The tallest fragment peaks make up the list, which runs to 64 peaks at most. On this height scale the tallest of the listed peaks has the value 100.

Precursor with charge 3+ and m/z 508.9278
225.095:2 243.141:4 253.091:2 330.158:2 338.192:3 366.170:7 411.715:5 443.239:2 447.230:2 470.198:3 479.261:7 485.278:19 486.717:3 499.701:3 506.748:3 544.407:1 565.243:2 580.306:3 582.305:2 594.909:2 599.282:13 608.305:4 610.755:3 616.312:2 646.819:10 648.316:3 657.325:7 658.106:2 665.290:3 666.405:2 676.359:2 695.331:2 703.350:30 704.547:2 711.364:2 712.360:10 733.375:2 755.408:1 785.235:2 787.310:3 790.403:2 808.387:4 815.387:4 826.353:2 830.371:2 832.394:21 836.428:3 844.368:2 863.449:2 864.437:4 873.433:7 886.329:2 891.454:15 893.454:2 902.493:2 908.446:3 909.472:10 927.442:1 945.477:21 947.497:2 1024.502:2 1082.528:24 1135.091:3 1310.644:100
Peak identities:
* 485.278 = y4+
* 243.141 = y4++
* 616.312 = y5+ +M
* 703.350 = y6+ +S
* 832.394 = y7+ +E
* 945.477 = y8+ +L
* 1082.528 = y9+ +H
* 599.282 = y10++ +D
* 1310.644 = y11+ +L
* 712.360 = y12++ +L
* 443.239 = b4+
* 580.306 = b5+ +H
* 411.715 = b7++ +LE
* 909.472 = b8+ +S
* 815.387 = y7-NH3+
* 646.819 = y11-H2O++
* 338.192 = b6-H2O++
* 891.454 = b8-H2O+
* 225.095 = int(DH-CO)
* 253.091 = int(DH)
Possible sequences:
  TLLDHLESMPNVR - firm
Calculated mass: 1523.7766 Da
Explained intensity: 71%
Order not shown by the fragments: P10-R13

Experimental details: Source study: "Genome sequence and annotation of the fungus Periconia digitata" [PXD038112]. The sample analysed here came from Periconia digitata. Protease: trypsin. Spectra were acquired on timsTOF Pro.